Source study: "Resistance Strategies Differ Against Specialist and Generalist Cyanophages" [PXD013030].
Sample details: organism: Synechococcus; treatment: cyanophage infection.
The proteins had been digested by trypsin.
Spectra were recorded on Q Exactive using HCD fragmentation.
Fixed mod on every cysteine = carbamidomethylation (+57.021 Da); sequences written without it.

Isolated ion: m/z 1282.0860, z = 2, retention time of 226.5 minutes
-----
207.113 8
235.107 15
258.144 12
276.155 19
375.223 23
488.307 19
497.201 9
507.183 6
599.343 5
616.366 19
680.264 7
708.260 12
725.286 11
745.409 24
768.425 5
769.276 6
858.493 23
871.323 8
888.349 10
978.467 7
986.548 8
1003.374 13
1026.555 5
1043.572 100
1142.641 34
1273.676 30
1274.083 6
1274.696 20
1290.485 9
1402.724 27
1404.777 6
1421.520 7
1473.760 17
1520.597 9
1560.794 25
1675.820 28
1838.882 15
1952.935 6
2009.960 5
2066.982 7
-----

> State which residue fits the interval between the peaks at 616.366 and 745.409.
A gap of 129.043 fits glutamate (E), residue mass 129.043.

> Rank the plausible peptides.
YAFDGGNYDSAEMVGQLEQLVEK 99%

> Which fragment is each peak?
276.155  y2+
375.223  y3+
488.307  y4+
616.366  y5+
745.409  y6+
858.493  y7+
986.548  y8+
1043.572  y9+
1142.641  y10+
1273.676  y11+
1402.724  y12+
1473.760  y13+
1560.794  y14+
1675.820  y15+
1838.882  y16+
1952.935  y17+
2009.960  y18+
2066.982  y19+
235.107  b2+
497.201  b4+
725.286  b7+
888.349  b8+
1003.374  b9+
1290.485  b12+
1421.520  b13+
1520.597  b14+
258.144  y2-H2O+
599.343  y5-NH3+
708.260  b7-NH3+
871.323  b8-NH3+
207.113  a2+

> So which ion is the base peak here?
At m/z 1043.572 the ion is y9+, which denotes the last 9 residues (GQLEQLVEK), charge 1+.

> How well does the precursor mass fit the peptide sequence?
The theoretical m/z is 1282.0865, which gives an error of -0.4 ppm.

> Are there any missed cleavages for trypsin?
Missed sites: 0.